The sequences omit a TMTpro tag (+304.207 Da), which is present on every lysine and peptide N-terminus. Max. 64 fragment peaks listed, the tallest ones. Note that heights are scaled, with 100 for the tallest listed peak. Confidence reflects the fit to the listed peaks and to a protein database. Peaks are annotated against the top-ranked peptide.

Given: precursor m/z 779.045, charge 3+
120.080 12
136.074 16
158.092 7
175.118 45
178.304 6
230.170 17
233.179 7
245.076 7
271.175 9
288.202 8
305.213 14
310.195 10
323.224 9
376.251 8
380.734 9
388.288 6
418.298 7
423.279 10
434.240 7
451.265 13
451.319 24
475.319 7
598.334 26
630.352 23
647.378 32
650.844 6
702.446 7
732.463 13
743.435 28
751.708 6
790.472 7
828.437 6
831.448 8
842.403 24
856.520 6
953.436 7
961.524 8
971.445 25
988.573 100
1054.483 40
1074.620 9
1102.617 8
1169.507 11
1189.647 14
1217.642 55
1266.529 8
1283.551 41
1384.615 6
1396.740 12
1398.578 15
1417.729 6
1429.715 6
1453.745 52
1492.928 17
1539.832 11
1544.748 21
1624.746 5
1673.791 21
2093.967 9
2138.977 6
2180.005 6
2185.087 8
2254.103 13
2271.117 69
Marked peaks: 988.57: b6, 1217.64: b8, 175.12: y1, 1283.55: y10-CH4SO, 1054.48: y8-CH4SO, 647.38: b3, 743.44: b4-NH3, 598.33: y4, 971.45: y7, 842.40: y6, 630.35: b3-NH3, 1673.79: b12-CH4SO, 1544.75: b11-CH4SO, 136.07: imm(Y), 1398.58: y11-CH4SO, 305.21: intact tag, 1189.65: a8, 451.27: y3, 120.08: imm(F), 1169.51: y9-CH4SO, 271.18: y2-NH3, 1074.62: a7, 380.73: b4++, 1102.62: b7, 288.20: y2, 158.09: y1-NH3, 953.44: y7-H2O, 434.24: y3-NH3, 245.08: int ED, 856.52: b5-NH3, 1429.72: b10-CH4SO, 1624.75: y13-CH4SO
Proposed sequence: RGEIIDNDM[Oxidation]EDEFYLR (prob. 99%)
Mods: oxidation on M9
Matched intensity: 63%
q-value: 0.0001
From protein: Beta-catenin-like protein 1 (Ctnnbl1, Q9CWL8)
Position in protein: 469-484
Measured neutral mass: 2334.113 Da
Order not fixed by the main ion series: R1-E3, I5-D6, D11-E12

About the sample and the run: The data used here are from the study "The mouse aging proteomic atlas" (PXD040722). Source species: Mus musculus. Recorded for this sample: strain: C57BL/6J; genotype: wild type; mixed in run: ages 6, 15, 24 and 30 months. Cleaved with trypsin. Spectrometer: Orbitrap Fusion Lumos.